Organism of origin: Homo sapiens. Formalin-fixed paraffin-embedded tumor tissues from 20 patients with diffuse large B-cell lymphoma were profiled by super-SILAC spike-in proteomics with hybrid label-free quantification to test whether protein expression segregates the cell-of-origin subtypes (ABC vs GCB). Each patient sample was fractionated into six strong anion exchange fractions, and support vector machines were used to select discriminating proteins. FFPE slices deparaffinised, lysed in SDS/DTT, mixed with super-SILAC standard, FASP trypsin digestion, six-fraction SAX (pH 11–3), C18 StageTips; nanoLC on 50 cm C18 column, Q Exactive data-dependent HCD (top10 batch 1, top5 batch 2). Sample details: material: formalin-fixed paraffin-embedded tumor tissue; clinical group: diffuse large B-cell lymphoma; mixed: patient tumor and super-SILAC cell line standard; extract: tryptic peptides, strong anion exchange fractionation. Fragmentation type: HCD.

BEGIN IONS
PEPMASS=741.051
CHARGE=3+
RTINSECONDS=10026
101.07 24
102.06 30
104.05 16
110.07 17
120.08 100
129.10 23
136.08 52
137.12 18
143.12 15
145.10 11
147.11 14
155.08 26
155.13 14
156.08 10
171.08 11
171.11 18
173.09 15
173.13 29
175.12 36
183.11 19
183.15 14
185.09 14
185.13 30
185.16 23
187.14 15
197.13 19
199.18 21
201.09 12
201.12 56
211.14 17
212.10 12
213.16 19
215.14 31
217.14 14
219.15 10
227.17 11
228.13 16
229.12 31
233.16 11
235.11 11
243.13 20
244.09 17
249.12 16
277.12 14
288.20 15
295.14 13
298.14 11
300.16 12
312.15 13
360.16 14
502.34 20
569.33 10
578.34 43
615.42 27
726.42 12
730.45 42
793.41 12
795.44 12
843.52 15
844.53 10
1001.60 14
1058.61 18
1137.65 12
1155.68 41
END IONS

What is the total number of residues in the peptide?
The peptide is 21 residues long.

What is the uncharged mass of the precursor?
A neutral mass of 2220.131 Da follows from (m/z − 1.00728) × 3.

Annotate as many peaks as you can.
101.07: imm(Q); 120.08: imm(F); 145.10: a2; 155.08: b2-18; 173.09: b2; 175.12: y1; 212.10: PGG internal; 288.20: y2; 502.34: y4; 569.33: y11-18^2; 578.34: y11^2; 615.42: y5; 730.45: y6; 843.52: y7; 1001.60: y9; 1058.61: y10; 1137.65: y11-18; 1155.68: y11

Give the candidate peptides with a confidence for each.
ATDSTFSLDQPGGTLDLTLIR, probability 0.99